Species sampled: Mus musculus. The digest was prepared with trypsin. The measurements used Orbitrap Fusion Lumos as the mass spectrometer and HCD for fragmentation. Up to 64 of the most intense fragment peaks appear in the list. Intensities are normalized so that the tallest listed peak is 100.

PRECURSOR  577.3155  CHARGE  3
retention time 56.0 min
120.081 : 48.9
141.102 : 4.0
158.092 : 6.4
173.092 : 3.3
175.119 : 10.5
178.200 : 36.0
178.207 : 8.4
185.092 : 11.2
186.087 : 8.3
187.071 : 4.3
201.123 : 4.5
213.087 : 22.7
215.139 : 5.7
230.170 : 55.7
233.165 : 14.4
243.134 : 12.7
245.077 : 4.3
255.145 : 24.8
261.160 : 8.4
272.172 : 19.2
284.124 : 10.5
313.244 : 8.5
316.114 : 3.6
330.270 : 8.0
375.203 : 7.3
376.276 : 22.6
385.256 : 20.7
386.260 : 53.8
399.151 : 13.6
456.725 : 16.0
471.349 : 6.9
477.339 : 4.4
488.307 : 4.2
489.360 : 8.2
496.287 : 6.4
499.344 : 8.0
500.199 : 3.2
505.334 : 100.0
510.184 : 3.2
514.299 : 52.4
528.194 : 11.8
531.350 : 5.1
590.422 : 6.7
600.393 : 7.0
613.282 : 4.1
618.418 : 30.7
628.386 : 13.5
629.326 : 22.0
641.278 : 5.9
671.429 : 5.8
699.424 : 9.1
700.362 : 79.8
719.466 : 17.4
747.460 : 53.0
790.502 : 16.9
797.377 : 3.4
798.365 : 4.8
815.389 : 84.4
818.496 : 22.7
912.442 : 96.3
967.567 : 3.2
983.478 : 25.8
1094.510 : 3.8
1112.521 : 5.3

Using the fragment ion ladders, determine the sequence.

Precursor m/z = 577.3155, charge = 3+, neutral mass = 1728.925 Da.

y series, read from the C-terminus, beginning at water plus a proton (19.018):
y1 175.119: +156.101 = R
y2 272.172: +97.053 = P
y3 385.256: +113.084 = L/I
y4 514.299: +129.043 = E
y5 629.326: +115.027 = D
y6 700.362: +71.036 = A
y7 815.389: +115.027 = D
y8 912.442: +97.053 = P
y9 983.478: +71.036 = A
y10 1112.521: +129.043 = E
MH+ exceeds the last y ion by 617.41, corresponding to a gap, not read here

Take a proton (1.007) as the start and read the b series from the N-terminus:
b2 505.334: +504.327 = tentatively F + K(+229.16), order unknown
b3 618.418: +113.084 = L/I
b4 747.460: +129.042 = E
b5 818.496: +71.036 = A

From these steps alone: <gap 504.327>LEAPDADELPR. L stands for leucine or isoleucine, which have the same mass.

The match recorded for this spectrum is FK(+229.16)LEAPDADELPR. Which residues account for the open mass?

The gap of 504.327 is FK(+229.16), calculated 504.326.
The whole peptide comes to 1728.925 Da, against 1728.925 measured.

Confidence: firm
Peak annotations: 120.081 imm(F), 158.092 y1-NH3, 175.119 y1, 185.092 PD-CO internal, 187.071 DA internal, 213.087 PD internal, 215.139 LE-CO internal, 230.170 whole tag, 243.134 LE internal, 245.077 DE internal, 255.145 y2-NH3, 272.172 y2, 284.124 APD internal, 316.114 ADE internal, 385.256 y3, 399.151 PDAD internal, 456.725 y8²⁺, 471.349 K(+229.16)L internal, 477.339 a2, 488.307 b2-NH3, 496.287 y4-H2O, 505.334 b2, 514.299 y4, 528.194 PDADE internal, 590.422 a3, 600.393 K(+229.16)LE internal, 618.418 b3, 629.326 y5, 641.278 PDADEL internal, 671.429 K(+229.16)LEA internal, 700.362 y6, 719.466 a4, 747.460 b4, 790.502 a5, 797.377 y7-H2O, 798.365 y7-NH3, 815.389 y7, 818.496 b5, 912.442 y8, 983.478 y9, 1094.510 y10-H2O, 1112.521 y10